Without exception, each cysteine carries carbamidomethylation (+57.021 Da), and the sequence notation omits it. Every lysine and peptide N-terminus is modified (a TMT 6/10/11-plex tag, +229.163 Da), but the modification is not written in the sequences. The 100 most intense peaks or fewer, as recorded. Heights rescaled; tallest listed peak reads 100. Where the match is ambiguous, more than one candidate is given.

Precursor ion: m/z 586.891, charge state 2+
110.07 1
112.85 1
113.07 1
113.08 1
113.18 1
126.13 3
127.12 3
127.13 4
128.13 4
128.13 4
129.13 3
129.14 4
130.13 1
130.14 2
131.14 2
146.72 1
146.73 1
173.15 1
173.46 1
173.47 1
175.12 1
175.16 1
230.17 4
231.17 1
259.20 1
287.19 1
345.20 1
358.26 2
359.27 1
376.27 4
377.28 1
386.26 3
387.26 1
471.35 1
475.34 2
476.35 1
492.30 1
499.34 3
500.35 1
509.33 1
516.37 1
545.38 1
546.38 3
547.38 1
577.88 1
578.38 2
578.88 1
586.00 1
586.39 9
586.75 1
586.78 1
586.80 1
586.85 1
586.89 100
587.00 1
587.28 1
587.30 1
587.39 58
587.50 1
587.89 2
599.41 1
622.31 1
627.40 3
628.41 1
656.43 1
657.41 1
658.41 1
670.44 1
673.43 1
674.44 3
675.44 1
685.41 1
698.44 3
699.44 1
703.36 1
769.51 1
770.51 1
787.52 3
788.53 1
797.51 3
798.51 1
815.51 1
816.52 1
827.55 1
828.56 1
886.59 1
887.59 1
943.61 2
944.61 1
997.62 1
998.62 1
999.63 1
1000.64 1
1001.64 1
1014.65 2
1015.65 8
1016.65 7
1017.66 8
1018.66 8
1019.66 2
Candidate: GVLQAVK
Conf.: secure, 99%
Elemental formula: C48[13C]8H99N11[15N]2O13 | Share of listed intensity explained: 60% | Cleavages seen: 6 of 6 | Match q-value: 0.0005 | Measured neutral mass: 1171.767 Da | Order not shown by the fragments: none
Annotation:
- prec(2+), 586.89
- tag reporter, 128.13
- tag reporter, 128.13
- y_1, 376.27
- tag reporter, 127.13
- whole tag, 230.17
- tag reporter, 129.14
- tag reporter, 129.13
- y_5, 787.52
- b_5, 698.44
- tag reporter, 127.12
- tag reporter, 126.13
- b_2, 386.26
- b_4, 627.40
- b_3, 499.34
- b_6, 797.51
- y_3, 546.38
- y_4, 674.44
- tag reporter, 130.14
- tag reporter, 131.14
- y_2, 475.34
- a_2, 358.26
- prec-NH3(2+), 578.38
- b_1, 287.19
- y_5 iso1, 788.53
- b_5 iso1, 699.44
- b_4 iso1, 628.41
- b_6 iso1, 798.51
- y_6, 886.59
- prec-NH3(2+) iso1, 578.88
- y_4 iso1, 675.44
- prec-H2O(2+), 577.88
- y_4-NH3, 657.41
- y_1 iso1, 377.28
- a_6, 769.51
- b_2 iso1, 387.26
- y_3 iso1, 547.38
- a_5, 670.44
- a_3, 471.35
- a_4, 599.41
- b_3 iso1, 500.35
- y_4-H2O, 656.43
- a_1, 259.20
- y_6 iso1, 887.59
- y_2 iso1, 476.35
- tag reporter, 130.13
- a_2 iso1, 359.27
- a_6 iso1, 770.51
- y_4-NH3 iso1, 658.41
- whole tag iso1, 231.17

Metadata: Species: Thermochaetoides thermophila. The sample: strain: CGMCC 3.17990; material: mycelium; medium: CCM medium; time: 3 days growth; temperature: 30, 50 and 55 °C mixed in one TMT set; fraction: 5. Protease: trypsin. The instrument was Q Exactive Plus, and the fragmentation method was HCD.